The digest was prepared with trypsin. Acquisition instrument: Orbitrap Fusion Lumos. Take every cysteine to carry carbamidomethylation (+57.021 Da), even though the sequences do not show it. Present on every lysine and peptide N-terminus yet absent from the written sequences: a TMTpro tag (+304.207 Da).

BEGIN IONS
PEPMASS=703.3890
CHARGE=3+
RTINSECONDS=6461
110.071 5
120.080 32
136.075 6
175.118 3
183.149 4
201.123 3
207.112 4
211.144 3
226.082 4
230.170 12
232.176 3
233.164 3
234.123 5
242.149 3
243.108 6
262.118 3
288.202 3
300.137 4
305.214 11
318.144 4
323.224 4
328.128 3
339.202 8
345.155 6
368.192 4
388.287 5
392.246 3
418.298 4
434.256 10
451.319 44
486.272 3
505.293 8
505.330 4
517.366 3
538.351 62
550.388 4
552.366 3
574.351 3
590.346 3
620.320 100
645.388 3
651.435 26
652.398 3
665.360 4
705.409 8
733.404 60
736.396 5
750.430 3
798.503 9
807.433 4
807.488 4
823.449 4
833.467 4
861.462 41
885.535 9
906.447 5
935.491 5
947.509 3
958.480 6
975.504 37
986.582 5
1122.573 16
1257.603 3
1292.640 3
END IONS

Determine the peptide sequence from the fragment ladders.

Precursor at m/z 703.3890 and 3+, hence neutral mass 2107.145 Da.

y fragments, read from the C-terminus, starting with one water and one proton (19.018):
y1 451.319: +432.301 = K(+304.21)
y2 538.351: +87.032 = S
y3 651.435: +113.084 = L/I
y4 798.503: +147.068 = F
y5 885.535: +87.032 = S
y6 986.582: +101.047 = T
Last y ion to MH+: 1121.57 = a gap (residues unknown)

We read the b series from the N-terminus, starting from a proton (1.007):
b1 434.256: +433.249 = E with the terminal +304.21
b2 505.293: +71.037 = A
b3 620.320: +115.027 = D
b4 733.404: +113.084 = L/I
b5 861.462: +128.058 = Q
b6 975.504: +114.042 = N
b7 1122.573: +147.069 = F

The matching sequence is EADIQNFTSFISK, which has a calculated mass of 2107.145 Da. The steps do not tell L from I, so the letters chosen there are not shown by the ladders.

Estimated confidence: 99%
What each peak is:
* 451.319 = y1 +K
* 538.351 = y2 +S
* 651.435 = y3 +I
* 798.503 = y4 +F
* 885.535 = y5 +S
* 986.582 = y6 +T
* 434.256 = b1 +E
* 505.293 = b2 +A
* 620.320 = b3 +D
* 733.404 = b4 +I
* 861.462 = b5 +Q
* 975.504 = b6 +N
* 1122.573 = b7 +F
* 958.480 = b6-NH3
* 1292.640 = b9-H2O
* 705.409 = a4
* 833.467 = a5
* 947.509 = a6
* 201.123 = int. IS
* 234.123 = int. NF-CO
* 242.149 = int. IQ
* 243.108 = int. QN
* 262.118 = int. NF
* 120.080 = imm(F)
* 305.214 = whole tag